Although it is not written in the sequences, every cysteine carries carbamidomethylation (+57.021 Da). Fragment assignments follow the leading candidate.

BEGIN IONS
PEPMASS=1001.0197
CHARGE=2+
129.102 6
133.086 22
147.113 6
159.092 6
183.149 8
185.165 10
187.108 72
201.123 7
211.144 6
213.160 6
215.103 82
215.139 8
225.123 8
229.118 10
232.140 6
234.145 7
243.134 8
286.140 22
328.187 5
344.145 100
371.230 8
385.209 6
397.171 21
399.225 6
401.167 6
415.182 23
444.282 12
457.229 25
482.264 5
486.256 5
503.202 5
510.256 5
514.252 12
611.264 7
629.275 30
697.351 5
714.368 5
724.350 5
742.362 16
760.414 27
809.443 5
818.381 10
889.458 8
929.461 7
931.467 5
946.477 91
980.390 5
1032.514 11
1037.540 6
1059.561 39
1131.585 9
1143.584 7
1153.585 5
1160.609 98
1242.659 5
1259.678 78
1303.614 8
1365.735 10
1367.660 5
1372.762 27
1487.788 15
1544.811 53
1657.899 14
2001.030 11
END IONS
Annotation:
344.145: b3
1160.609: y10
946.477: y8
215.103: b2
1259.678: y11
187.108: a2
1544.811: y14
1059.561: y9
629.275: b6
1372.762: y12
760.414: y6
457.229: b4
415.182: ELGD internal
286.140: LGD internal
742.362: b7
1487.788: y13
1657.899: y15
514.252: b5
444.282: y4
2001.030: precursor
229.118: VE internal
185.165: IV-CO internal
371.230: VTIG internal
215.139: TI internal
889.458: y7
225.123: EL-H2O internal
183.149: PL-CO internal
243.134: EL internal
201.123: VT internal
234.145: y2
1143.584: y10-NH3
611.264: b6-H2O
147.113: y1
129.102: y1-H2O
213.160: IV internal
399.225: VELG internal
211.144: PL internal
385.209: GDIV internal
714.368: a7
328.187: DIV internal
503.202: GECR internal
724.350: b7-H2O
486.256: a5
1242.659: y11-NH3
Best candidate: DVELGDIVTIGECRPLSK
Assignment confidence: 99%
Mods: only the fixed ones
Precursor mass error: +0.0 ppm
Precursor neutral mass: 2000.025 Da
Order taken from the database: D1-V2, C13-R14, P15-L16

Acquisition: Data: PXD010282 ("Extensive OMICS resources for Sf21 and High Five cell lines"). Species in the dataset: Spodoptera frugiperda and Trichoplusia ni. Conditions of this sample: strain: Sf21; material: cells; extract: tryptic peptides, high pH reversed-phase prefractionated; method: MaxQuant Andromeda peak list, HCD FTMS. Digestion of the proteins employed trypsin. Fragments with a clear isotope pattern were recalculated as singly charged ions.